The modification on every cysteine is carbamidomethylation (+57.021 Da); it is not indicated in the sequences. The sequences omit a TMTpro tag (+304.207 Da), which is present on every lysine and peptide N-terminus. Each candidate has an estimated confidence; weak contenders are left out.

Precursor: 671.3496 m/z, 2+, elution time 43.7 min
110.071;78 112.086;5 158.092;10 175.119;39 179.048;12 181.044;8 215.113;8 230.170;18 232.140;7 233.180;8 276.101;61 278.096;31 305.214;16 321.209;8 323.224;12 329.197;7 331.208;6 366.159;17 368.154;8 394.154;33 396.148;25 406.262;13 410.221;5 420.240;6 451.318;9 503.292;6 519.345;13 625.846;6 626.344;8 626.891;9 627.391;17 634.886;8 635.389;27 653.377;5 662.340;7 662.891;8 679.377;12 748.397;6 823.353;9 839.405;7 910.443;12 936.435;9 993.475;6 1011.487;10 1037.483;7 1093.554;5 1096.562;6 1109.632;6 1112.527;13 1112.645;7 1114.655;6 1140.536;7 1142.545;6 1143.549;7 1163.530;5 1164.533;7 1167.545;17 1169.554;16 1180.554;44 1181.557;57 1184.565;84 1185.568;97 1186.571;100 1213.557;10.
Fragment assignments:
ion	m/z
y1+ +R	175.119
y2+ +G	232.140
y3+ +V	331.208
y5+ +AT	503.292
y7+ +CC	823.353
y8+ +L	936.435
b1+ +T	406.262
b2+ +L	519.345
b3+ +C	679.377
b4+ +C	839.405
b5+ +A	910.443
b6+ +T	1011.487
y1-NH3+	158.092
y2-NH3+	215.113
b6-H2O+	993.475
p-H2O++	662.340
R-NH3 immonium	112.086
whole tag	305.214
Leading candidate: TLCCATVGR - 99%
Modifications: only the fixed ones | Formula: C48[13C]7H97N15[15N]2O17S2 | Calculated monoisotopic mass: 1340.6865 Da | Mass error: -1.4 ppm | Bonds covered: 8 of 8 | Protein match: Fibrillin-1 (FBN1, P35555) | Residues: 207-215 | Protein's organism: Homo sapiens | Measured neutral mass: 1340.685 Da | Residues the ladder does not order: none

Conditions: Sample: Homo sapiens. Enzyme: trypsin. Run on Orbitrap Exploris 480, fragmented with HCD.